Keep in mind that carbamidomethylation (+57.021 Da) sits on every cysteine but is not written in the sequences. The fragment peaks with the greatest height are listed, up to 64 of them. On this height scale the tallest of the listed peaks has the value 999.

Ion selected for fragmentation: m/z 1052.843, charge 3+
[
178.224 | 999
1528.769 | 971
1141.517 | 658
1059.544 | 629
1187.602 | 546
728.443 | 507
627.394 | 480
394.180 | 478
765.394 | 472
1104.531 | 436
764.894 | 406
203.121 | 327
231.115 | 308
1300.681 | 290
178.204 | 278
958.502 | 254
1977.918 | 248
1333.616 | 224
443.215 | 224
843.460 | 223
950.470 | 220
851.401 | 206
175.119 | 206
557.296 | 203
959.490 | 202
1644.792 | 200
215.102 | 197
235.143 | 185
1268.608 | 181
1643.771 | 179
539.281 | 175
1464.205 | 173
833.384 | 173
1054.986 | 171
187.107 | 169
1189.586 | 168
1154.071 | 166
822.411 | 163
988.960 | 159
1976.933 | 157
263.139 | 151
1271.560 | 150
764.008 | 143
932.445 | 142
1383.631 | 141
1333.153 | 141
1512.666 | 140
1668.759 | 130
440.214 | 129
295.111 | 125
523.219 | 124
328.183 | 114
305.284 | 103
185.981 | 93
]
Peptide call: VMYVEGTAVVMGFEDPMLQTDDTPIK(+114.04)R
Assignment confidence: 0.99
Modifications: a diglycine remnant of ubiquitin on K26 | Molecular formula: C137H218N34O45S3 | Calculated monoisotopic mass: 3155.4977 Da | Intensity explained: 55% | Cleavages seen: 15 of 26 | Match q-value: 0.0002 | From protein: Ubiquitin carboxyl-terminal hydrolase MINDY-3 (MINDY3, Q9H8M7) | Species: Homo sapiens | Residues the ladder does not order: V1-M2, V4-A8, V10-M11, G12-E14, P16-M17, P24-K26
Peaks accounted for:
[
178.224 | 999 "?"
1528.769 | 971 "y12"
1141.517 | 658 "?"
1059.544 | 629 "y8"
1187.602 | 546 "y9"
728.443 | 507 "y5"
627.394 | 480 "y4"
394.180 | 478 "b3"
765.394 | 472 "y12 2+ M+1"
1104.531 | 436 "?"
764.894 | 406 "y12 2+"
203.121 | 327 "a2"
231.115 | 308 "b2"
1300.681 | 290 "y10"
178.204 | 278 "?"
958.502 | 254 "y7"
1977.918 | 248 "?"
1333.616 | 224 "?"
443.215 | 224 "?"
843.460 | 223 "y6"
950.470 | 220 "b9"
851.401 | 206 "b8"
175.119 | 206 "y1"
557.296 | 203 "?"
959.490 | 202 "?"
1644.792 | 200 "?"
215.102 | 197 "?"
235.143 | 185 "YV-CO internal"
1268.608 | 181 "?"
1643.771 | 179 "?"
539.281 | 175 "?"
1464.205 | 173 "?"
833.384 | 173 "b8-H2O"
1054.986 | 171 "?"
187.107 | 169 "?"
1189.586 | 168 "?"
1154.071 | 166 "?"
822.411 | 163 "y13 2+"
988.960 | 159 "y16 2+"
1976.933 | 157 "y16"
263.139 | 151 "YV internal"
1271.560 | 150 "?"
764.008 | 143 "?"
932.445 | 142 "b9-H2O"
1383.631 | 141 "?"
1333.153 | 141 "?"
1512.666 | 140 "?"
1668.759 | 130 "?"
440.214 | 129 "?"
295.111 | 125 "MY internal"
523.219 | 124 "MYVE internal"
328.183 | 114 "?"
305.284 | 103 "?"
185.981 | 93 "?"
]

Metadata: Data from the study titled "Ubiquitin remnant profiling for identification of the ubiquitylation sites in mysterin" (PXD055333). Sample organism: Homo sapiens. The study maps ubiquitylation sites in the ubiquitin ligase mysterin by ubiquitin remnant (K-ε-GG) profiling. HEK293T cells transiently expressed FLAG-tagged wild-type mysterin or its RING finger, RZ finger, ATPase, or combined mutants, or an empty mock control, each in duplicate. Sample details: strain: HEK293T; material: cells; genotype: mysterin ATPase mutant (K2426A/K2775A) overexpression; extract: K-ε-GG ubiquitin remnant peptide enrichment. Protease for the digest: trypsin. Note that the data were acquired on Orbitrap Fusion Lumos with HCD fragmentation.